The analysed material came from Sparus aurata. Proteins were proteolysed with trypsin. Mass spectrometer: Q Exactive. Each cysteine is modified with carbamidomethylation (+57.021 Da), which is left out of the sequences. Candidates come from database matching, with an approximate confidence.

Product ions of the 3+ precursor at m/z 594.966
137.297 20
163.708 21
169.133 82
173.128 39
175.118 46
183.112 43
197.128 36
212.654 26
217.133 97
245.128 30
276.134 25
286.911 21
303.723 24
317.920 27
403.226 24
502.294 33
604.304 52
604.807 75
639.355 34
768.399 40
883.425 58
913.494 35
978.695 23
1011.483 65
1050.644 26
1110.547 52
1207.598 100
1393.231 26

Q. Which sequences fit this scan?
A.
* VTMPFPVQDEHVLDR (firm)

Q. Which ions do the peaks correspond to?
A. y1 at 175.118, y3 at 403.226, y4 at 502.294, y5 at 639.355, y6 at 768.399, y7 at 883.425, y8 at 1011.483, y9 at 1110.547, y10 at 1207.598, y10++ at 604.304, b2-H2O at 183.112, a2 at 173.128, int PV-CO at 169.133, int PV at 197.128, int PF-CO at 217.133, int PF at 245.128, y10++ isotope at 604.807

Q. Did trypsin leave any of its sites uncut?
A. No missed sites.

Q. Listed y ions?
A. y1, y3, y4, y5, y6, y7, y8, y9 and y10.

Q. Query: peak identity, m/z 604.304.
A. Peak at m/z 604.304, assigned y10++: the last 10 residues (PVQDEHVLDR), charge 2+.

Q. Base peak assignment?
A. The identity of the m/z 1207.598 peak is y10: the last 10 residues (PVQDEHVLDR), charge 1+.